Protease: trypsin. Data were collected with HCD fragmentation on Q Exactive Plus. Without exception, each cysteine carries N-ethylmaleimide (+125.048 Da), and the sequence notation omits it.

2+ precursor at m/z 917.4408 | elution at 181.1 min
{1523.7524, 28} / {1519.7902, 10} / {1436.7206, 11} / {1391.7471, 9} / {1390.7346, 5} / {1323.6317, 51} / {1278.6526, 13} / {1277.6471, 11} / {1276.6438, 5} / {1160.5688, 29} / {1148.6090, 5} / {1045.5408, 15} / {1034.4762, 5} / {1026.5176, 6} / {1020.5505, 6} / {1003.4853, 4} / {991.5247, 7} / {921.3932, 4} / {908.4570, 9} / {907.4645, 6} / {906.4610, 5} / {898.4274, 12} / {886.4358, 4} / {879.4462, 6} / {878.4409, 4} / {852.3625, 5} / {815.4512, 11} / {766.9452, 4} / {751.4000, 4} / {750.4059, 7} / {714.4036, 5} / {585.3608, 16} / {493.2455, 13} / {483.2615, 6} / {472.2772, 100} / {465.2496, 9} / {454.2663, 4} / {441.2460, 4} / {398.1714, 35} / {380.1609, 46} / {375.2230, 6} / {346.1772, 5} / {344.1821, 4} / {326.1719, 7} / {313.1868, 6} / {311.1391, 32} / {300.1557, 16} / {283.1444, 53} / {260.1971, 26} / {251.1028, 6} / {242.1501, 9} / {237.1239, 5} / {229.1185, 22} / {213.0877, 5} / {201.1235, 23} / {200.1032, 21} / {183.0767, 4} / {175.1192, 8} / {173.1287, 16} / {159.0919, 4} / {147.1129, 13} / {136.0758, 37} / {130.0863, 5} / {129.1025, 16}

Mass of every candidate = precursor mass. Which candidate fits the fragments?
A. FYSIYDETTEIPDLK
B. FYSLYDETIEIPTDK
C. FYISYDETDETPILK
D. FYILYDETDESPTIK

Option A: FYSIYDETTEIPDLK. Matched ions (b and y): 14 for A, 9 for B, 8 for C and 4 for D.

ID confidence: confident
Peak assignments:
mz,ion
147.11,y1
260.20,y2
375.22,y3
472.28,y4
585.36,y5
714.40,y6
815.45,y7
1045.54,y9
1160.57,y10
1323.63,y11
1436.72,y12
1523.75,y13
311.14,b2
398.17,b3
129.10,y1-H2O
130.09,y1-NH3
454.27,y4-H2O
380.16,b3-H2O
493.25,b4-H2O
283.14,a2
173.13,int. SI-CO
201.12,int. SI
213.09,int. PD
229.12,int. DL
251.10,int. YS
326.17,int. IPD
344.18,int. TEI
136.08,Y immonium